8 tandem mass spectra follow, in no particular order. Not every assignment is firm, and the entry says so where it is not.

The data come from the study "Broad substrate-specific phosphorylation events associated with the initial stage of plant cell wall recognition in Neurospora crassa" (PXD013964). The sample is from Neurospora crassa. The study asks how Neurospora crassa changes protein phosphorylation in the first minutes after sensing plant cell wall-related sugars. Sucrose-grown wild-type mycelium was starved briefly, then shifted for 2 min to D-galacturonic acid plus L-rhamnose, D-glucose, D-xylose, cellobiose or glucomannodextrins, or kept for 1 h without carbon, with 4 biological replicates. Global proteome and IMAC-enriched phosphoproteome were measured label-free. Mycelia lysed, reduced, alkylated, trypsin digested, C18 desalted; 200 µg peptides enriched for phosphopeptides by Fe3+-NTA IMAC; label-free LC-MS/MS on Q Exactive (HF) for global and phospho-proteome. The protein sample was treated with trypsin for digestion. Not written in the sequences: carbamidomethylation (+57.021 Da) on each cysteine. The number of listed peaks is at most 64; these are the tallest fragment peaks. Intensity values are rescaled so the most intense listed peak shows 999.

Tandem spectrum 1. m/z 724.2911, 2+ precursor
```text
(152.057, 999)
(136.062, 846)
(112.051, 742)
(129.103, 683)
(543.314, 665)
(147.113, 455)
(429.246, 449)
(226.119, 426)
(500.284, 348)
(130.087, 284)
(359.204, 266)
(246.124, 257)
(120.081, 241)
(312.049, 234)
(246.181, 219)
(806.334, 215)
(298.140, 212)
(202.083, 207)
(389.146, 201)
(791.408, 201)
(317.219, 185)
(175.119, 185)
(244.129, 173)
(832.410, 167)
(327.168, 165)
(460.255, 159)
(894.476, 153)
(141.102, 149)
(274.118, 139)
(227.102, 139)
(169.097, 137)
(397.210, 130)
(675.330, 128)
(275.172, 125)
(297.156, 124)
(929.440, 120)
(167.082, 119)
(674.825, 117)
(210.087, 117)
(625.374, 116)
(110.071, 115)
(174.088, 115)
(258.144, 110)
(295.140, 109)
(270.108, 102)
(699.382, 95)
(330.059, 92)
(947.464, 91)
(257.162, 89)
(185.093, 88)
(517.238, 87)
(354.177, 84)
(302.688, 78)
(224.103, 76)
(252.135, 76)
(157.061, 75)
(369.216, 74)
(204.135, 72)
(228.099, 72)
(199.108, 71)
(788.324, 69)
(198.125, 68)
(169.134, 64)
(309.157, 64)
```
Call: NSNSS(ph)SPSFTPSR
Reliability: 0.45
Close rivals: NSNSSS(ph)PSFTPSR, 0.35; NSNS(ph)SSPSFTPSR, 0.10
Matched peaks (best match): 359.204 [y3], 120.081 [immonium F], 202.083 [b2], 791.408 [y7], 175.119 [y1], 460.255 [y4], 174.088 [a2], 947.464 [y9-98]

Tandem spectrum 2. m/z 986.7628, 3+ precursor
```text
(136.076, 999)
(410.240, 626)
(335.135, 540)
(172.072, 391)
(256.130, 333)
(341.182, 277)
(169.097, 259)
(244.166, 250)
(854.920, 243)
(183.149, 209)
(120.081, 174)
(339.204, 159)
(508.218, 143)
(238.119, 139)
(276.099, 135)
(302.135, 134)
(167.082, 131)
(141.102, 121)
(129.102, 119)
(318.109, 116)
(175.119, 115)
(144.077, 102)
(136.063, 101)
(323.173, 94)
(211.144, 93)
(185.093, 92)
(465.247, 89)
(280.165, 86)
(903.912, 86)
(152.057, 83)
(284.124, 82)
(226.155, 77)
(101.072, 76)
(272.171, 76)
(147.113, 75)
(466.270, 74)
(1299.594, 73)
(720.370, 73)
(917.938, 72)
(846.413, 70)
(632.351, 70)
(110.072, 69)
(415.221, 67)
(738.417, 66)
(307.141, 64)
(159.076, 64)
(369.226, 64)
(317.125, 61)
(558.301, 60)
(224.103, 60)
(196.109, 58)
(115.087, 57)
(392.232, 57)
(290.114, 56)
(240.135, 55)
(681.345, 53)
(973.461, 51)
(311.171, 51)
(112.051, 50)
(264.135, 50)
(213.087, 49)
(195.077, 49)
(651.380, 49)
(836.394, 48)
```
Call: NGYPAS(ph)PIQGSPPSYSSQSHSAGLPS(ph)PK
Reliability: 0.55
Close rivals: NGYPASPIQGS(ph)PPSYSSQSHSAGLPS(ph)PK, 0.30
Matched peaks (best match): 136.076 [immonium Y], 410.240 [y4-98], 335.135 [b3], 172.072 [b2], 169.097 [internal PA], 244.166 [y2], 854.920 [y17-98^2], 183.149 [internal PI-28], 339.204 [internal PIQ], 508.218 [y4], 167.082 [internal SP-18], 141.102 [internal PA-28], 129.102 [y1-18], 318.109 [b3-17], 144.077 [a2], 211.144 [internal PI], 185.093 [internal SP], 903.912 [y17^2], 226.155 [y2-18], 101.072 [immonium Q], 147.113 [y1], 110.072 [immonium H], 738.417 [y8-98], 307.141 [a3], 159.076 [internal SA], 317.125 [b3-18], 973.461 [y9], 651.380 [y7-98], 836.394 [y8]

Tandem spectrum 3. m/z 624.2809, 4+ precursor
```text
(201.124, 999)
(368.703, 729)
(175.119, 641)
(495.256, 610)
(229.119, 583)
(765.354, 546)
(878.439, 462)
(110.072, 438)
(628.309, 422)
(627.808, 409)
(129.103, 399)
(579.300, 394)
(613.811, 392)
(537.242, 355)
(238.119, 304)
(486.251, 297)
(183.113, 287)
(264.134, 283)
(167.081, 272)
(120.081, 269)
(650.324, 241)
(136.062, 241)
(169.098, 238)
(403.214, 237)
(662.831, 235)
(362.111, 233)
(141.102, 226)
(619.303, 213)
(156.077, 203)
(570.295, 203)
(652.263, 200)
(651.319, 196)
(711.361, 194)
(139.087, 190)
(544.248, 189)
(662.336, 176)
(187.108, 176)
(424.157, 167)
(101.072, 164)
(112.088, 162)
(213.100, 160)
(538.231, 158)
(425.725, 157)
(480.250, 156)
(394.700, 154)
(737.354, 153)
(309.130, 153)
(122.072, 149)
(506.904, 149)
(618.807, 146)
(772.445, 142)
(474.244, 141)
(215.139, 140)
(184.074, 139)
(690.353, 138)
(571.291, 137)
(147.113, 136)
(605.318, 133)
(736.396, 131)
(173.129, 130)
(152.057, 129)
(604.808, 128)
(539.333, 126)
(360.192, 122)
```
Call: LDLDGHNLPPS(ph)PAPSS(ph)PHNGRR
Reliability: 0.85
PTMs: phosphorylation on S11 and phosphorylation on S16
Matched peaks: 201.124 [a2], 368.703 [y6^2], 175.119 [y1], 495.256 [y9-98^2], 229.119 [b2], 765.354 [b7], 878.439 [b8], 110.072 [immonium H], 579.300 [y11-98^2], 403.214 [y7-98^2], 362.111 [internal PPS(ph)], 651.319 [b6], 544.248 [y9^2], 424.157 [internal DGHN], 112.088 [immonium R-17], 309.130 [internal GHN], 571.291 [b11-98^2], 736.396 [y6], 360.192 [y6-17^2]

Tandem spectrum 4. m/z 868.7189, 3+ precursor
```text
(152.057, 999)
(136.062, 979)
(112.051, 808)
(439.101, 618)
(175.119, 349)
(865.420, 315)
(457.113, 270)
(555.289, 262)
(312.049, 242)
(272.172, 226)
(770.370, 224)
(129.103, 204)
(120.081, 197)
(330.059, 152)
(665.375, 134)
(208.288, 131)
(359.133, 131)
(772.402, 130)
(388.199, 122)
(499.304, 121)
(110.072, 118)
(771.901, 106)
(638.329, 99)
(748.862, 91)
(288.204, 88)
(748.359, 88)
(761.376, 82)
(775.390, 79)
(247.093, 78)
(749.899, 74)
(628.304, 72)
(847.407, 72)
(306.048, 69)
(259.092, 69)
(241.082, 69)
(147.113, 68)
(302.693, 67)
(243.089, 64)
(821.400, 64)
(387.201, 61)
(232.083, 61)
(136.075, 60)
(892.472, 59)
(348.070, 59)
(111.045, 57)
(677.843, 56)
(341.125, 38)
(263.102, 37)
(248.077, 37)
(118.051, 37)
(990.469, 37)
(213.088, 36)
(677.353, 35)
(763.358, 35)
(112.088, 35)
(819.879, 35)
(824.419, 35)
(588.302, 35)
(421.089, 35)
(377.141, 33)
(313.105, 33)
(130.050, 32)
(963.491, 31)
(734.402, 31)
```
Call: EENVRPGT(ph)PPATTTTVHT(ph)PAPDR
Reliability: 0.85
PTMs: phosphorylation on T8 and phosphorylation on T18
Matched peaks: 175.119 [y1], 865.420 [b8-98], 555.289 [y5], 772.402 [y15-98^2], 388.199 [y7-98^2], 110.072 [immonium H], 638.329 [y6-98], 775.390 [y7-98], 628.304 [b5], 259.092 [b2], 241.082 [b2-18], 387.201 [y3], 112.088 [immonium R-17]

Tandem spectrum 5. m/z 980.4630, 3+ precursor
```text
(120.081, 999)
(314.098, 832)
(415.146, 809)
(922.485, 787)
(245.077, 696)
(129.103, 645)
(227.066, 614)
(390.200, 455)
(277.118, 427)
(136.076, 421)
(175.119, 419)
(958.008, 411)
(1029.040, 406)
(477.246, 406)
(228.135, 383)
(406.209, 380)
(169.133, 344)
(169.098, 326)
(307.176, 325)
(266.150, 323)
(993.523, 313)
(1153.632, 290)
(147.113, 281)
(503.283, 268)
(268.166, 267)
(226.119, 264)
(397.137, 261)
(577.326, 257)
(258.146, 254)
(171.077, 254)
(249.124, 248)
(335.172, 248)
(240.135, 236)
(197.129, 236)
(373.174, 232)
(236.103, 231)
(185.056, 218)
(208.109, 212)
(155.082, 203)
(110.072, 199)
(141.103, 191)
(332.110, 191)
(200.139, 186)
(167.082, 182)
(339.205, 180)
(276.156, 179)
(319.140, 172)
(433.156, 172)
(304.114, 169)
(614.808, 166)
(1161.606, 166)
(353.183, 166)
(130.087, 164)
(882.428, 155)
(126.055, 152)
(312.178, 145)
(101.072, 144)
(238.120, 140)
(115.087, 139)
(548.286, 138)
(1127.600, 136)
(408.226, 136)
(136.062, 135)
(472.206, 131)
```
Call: (ac)-SDSTSS(ph)PVAAAPSTAMTRPVSEALLNEK
Reliability: 0.85
PTMs: acetylation on the N-terminus and phosphorylation on S6
Matched peaks: 314.098 [b3-18], 415.146 [b4-18], 922.485 [y17^2], 245.077 [b2], 129.103 [y1-18], 227.066 [b2-18], 390.200 [y3], 958.008 [y18^2], 1029.040 [y20^2], 993.523 [y19^2], 147.113 [y1], 503.283 [y4], 268.166 [internal PVA], 258.146 [y2-18], 240.135 [internal AAP], 373.174 [y3-17], 332.110 [b3], 339.205 [internal PVAA], 276.156 [y2], 433.156 [b4], 304.114 [a3], 1161.606 [y23-98^2], 130.087 [y1-17]

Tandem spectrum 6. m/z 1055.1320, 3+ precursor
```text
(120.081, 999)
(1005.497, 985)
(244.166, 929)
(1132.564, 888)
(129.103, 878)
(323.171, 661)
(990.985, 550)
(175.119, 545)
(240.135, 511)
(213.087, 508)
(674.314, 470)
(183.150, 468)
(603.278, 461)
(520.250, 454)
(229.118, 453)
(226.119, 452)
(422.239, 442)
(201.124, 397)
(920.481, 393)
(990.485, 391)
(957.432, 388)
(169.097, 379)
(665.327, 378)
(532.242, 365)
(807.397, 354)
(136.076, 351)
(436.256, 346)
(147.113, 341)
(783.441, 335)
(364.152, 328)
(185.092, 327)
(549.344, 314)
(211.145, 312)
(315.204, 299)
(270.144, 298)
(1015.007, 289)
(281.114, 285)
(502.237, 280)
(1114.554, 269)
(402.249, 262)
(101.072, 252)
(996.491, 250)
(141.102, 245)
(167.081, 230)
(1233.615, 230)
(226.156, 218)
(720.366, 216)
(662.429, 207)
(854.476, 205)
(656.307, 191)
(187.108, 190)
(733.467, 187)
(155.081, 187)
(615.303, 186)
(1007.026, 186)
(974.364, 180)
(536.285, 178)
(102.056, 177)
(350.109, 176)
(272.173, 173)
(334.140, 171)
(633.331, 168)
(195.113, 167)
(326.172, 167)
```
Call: S(ph)VTFDAAPPQVNEYEMATPDLSSIGSNSR
Reliability: 0.55
Close rivals: SVT(ph)FDAAPPQVNEYEMATPDLSSIGSNSR, 0.40
Matched peaks (best match): 120.081 [immonium F], 1132.564 [y11], 323.171 [internal PPQ], 175.119 [y1], 240.135 [internal AAP], 674.314 [b7-98], 603.278 [b6-98], 520.250 [y5], 422.239 [internal PPQV], 920.481 [y9], 169.097 [b2-98], 665.327 [internal PPQVNE], 532.242 [b5-98], 807.397 [y8], 136.076 [immonium Y], 364.152 [internal TFD], 270.144 [b3-98], 502.237 [y5-18], 1114.554 [y11-18], 101.072 [immonium Q], 996.491 [b10-98], 1233.615 [y12], 720.366 [y7], 536.285 [internal PPQVN], 102.056 [immonium E], 350.109 [b3-18], 334.140 [internal FDA], 633.331 [y6], 326.172 [internal PDL]

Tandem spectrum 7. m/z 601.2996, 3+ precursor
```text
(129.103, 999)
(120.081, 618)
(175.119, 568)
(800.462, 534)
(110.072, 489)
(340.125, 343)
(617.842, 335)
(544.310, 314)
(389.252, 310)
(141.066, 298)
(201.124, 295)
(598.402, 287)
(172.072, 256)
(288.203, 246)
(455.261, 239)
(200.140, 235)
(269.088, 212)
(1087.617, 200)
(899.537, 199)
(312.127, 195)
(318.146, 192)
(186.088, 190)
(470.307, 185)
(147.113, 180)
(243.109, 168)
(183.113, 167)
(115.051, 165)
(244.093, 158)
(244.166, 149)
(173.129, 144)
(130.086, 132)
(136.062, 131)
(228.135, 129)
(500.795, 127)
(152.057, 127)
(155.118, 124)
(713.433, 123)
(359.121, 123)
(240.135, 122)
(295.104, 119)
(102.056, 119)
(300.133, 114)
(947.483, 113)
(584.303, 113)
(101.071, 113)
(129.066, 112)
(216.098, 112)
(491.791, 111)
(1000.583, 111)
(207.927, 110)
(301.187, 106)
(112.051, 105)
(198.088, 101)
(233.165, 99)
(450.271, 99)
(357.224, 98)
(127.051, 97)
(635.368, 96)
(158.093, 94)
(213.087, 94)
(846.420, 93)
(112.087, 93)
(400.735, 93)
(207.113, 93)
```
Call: GGAGNIFSTVSDKLS(ph)IR
Reliability: 0.99
PTMs: phosphorylation on S15
Matched peaks: 120.081 [immonium F], 175.119 [y1], 800.462 [y7-98], 340.125 [b5-17], 617.842 [y11-98^2], 544.310 [y10-98^2], 201.124 [internal TV], 598.402 [y5-98], 172.072 [internal GN], 288.203 [y2], 200.140 [internal NI-28], 1087.617 [y10-98], 899.537 [y8-98], 186.088 [b3], 470.307 [y4-98], 243.109 [b4], 183.113 [internal TV-18], 115.051 [b2], 173.129 [internal TV-28], 228.135 [internal NI], 500.795 [y9-98^2], 713.433 [y6-98], 300.133 [internal GAGN], 101.071 [internal GA-28], 129.066 [internal GA], 1000.583 [y9-98], 450.271 [y8-98^2], 357.224 [y3-98], 158.093 [a3], 112.087 [immonium R-17], 400.735 [y7-98^2]

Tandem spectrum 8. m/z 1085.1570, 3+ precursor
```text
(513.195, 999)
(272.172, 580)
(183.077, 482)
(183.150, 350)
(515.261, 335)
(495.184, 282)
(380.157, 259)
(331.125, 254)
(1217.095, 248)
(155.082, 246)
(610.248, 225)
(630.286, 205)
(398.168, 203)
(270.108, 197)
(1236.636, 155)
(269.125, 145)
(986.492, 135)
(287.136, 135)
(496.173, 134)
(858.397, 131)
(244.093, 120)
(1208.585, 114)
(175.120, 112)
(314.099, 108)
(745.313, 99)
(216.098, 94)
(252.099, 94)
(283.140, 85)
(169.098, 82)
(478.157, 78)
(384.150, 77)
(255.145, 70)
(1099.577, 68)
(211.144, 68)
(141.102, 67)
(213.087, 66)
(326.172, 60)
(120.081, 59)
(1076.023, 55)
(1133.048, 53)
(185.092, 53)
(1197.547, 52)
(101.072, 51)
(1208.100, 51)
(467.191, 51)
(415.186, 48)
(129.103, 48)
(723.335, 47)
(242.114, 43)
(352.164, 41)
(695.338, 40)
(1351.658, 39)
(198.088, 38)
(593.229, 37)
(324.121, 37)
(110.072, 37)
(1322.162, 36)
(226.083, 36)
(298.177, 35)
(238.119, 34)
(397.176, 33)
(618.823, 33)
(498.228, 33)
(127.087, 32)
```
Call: (ac)-S(ph)ASQDPIPANGGSIEENLDHLKLDDNEPR
Reliability: 0.65
Close rivals: (ac)-SAS(ph)QDPIPANGGSIEENLDHLKLDDNEPR, 0.30
Matched peaks (best match): 513.195 [b5-98], 272.172 [y2], 183.077 [b2-98], 183.150 [internal PI-28], 515.261 [y4], 331.125 [internal SQD], 1217.095 [y22^2], 610.248 [b6-98], 630.286 [y5], 398.168 [b4-98], 270.108 [b3-98], 1236.636 [y10], 269.125 [internal ASQ-18], 986.492 [y8], 287.136 [internal ASQ], 858.397 [y7], 244.093 [internal QD], 1208.585 [y22-17^2], 175.120 [y1], 745.313 [y6], 216.098 [internal SQ], 283.140 [internal PAN], 169.098 [internal PA], 255.145 [y2-17], 1099.577 [y9], 211.144 [internal PI], 141.102 [internal PA-28], 213.087 [internal DP], 326.172 [internal DPI], 1076.023 [y19^2], 1133.048 [y20^2], 185.092 [internal DP-28], 101.072 [immonium Q], 723.335 [b7-98], 1351.658 [y11], 198.088 [internal SQ-18], 110.072 [immonium H], 1322.162 [y24^2], 618.823 [y10^2], 498.228 [y4-17]